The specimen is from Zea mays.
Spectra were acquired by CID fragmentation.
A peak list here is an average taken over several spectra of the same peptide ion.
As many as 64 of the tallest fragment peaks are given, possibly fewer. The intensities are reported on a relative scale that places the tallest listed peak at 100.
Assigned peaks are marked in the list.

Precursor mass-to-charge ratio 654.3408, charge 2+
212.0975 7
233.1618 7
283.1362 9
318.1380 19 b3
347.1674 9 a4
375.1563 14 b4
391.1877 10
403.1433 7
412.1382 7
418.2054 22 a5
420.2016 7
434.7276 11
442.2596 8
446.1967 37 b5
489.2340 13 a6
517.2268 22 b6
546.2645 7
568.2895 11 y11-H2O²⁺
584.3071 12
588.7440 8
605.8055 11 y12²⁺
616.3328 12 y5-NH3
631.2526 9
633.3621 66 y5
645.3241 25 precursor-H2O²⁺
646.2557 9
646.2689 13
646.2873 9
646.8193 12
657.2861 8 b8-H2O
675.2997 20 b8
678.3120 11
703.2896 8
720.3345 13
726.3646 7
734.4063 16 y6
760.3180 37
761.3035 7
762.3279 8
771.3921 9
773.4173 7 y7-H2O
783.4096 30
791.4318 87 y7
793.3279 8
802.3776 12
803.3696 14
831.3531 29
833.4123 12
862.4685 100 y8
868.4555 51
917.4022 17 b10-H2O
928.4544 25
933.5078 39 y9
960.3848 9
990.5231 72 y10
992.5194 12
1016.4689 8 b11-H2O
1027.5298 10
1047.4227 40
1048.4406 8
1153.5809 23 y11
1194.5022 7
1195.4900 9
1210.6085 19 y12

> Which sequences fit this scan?
PGYGAAGTPYVVR
Assignment confidence: near certain
Other possibilities: nothing close

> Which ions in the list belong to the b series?
b3, b4, b5, b6 and b8.

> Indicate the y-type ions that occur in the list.
y5, y6, y7, y8, y9, y10, y11 and y12.

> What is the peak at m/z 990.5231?
That peak, m/z 990.5231, is y10: the last 10 residues (GAAGTPYVVR), charge 1+.

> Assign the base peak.
What appears at m/z 862.4685 is y8, namely the last 8 residues (AGTPYVVR), charge 1+.